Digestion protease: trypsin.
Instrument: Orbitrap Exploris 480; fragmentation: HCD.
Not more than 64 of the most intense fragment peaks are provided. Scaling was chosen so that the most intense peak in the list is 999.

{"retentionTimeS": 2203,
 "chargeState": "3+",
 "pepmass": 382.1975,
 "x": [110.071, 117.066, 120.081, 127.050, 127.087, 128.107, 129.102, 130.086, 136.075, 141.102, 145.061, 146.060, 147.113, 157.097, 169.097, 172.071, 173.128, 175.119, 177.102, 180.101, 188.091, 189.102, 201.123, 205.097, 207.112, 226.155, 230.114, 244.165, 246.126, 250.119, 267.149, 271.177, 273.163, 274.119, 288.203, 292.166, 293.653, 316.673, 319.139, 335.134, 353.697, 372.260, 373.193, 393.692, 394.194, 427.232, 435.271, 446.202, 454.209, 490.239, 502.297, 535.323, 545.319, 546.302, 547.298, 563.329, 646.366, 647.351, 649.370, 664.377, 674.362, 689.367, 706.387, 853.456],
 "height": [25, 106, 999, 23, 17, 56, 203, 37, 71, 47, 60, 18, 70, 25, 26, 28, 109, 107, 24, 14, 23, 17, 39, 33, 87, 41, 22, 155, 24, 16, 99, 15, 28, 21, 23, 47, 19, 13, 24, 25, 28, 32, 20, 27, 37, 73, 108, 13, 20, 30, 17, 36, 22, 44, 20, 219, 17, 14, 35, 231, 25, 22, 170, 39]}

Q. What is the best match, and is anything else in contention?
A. GSFFGNYKPK
Confidence: high
Other possibilities: none in contention

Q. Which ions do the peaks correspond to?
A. 117.066 [a2], 120.081 [Imm-F], 127.050 [b2-18], 129.102 [y1-18], 130.086 [y1-17], 136.075 [Imm-Y], 145.061 [b2], 147.113 [y1], 172.071 [int. GN], 177.102 [int. FG-28], 205.097 [int. FG], 226.155 [y2-18], 244.165 [y2], 274.119 [b3-18], 292.166 [int. YK], 316.673 [y5-17^2], 319.139 [int. FGN], 335.134 [int. GNY], 353.697 [y6^2], 372.260 [y3], 427.232 [y7^2], 535.323 [y4], 649.370 [y5], 689.367 [y6-17], 706.387 [y6], 853.456 [y7]

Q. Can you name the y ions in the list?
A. y1, y2, y3, y4, y5, y6 and y7.

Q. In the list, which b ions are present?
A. b2.